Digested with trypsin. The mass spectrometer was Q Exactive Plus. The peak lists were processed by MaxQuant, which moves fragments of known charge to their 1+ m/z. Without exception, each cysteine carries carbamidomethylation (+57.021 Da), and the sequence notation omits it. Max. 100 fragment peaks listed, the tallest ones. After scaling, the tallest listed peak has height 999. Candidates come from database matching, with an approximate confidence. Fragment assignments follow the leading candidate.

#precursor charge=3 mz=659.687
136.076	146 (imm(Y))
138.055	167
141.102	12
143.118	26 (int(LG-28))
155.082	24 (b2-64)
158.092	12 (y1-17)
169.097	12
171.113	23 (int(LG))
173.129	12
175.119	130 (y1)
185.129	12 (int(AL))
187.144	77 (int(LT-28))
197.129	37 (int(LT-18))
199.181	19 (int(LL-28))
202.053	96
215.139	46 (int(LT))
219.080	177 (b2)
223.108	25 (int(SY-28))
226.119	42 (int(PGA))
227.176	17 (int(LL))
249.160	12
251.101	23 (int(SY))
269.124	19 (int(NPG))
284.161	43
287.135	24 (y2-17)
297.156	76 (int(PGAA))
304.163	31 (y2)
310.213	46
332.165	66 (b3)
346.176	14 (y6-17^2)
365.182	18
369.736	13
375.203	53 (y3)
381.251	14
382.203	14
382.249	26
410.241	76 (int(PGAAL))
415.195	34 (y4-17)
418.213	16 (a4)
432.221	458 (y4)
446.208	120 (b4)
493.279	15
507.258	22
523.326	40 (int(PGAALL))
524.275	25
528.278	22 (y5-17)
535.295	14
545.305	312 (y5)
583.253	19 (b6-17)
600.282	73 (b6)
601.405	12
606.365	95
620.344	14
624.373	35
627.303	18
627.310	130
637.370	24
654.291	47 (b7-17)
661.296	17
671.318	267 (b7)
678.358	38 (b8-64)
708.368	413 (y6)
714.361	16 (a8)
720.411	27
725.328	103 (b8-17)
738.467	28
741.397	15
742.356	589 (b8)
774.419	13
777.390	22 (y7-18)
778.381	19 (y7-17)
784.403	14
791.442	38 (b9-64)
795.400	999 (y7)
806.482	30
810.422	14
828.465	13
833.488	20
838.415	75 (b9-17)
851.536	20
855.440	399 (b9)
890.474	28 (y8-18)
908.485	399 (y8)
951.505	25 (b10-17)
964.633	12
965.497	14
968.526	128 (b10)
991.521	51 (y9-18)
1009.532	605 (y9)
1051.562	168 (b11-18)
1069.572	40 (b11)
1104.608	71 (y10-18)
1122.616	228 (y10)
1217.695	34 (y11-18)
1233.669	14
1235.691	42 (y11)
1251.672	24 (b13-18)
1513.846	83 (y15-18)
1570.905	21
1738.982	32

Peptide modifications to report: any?
Yes, it is modified: oxidation on M2.

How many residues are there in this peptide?
A total of 19 residues.

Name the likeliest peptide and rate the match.
* AM(+15.99)LNPGAALLTLSYLGAER: confident, 99%

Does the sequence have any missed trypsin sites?
No missed cleavages.

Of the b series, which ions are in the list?
b2, b3, b4, b6, b7, b8, b9, b10 and b11.

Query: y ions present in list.
y1, y2, y3, y4, y5, y6, y7, y8, y9, y10 and y11.

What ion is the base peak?
The peak at m/z 795.400 belongs to y7, i.e. the last 7 residues (SYLGAER), charge 1+.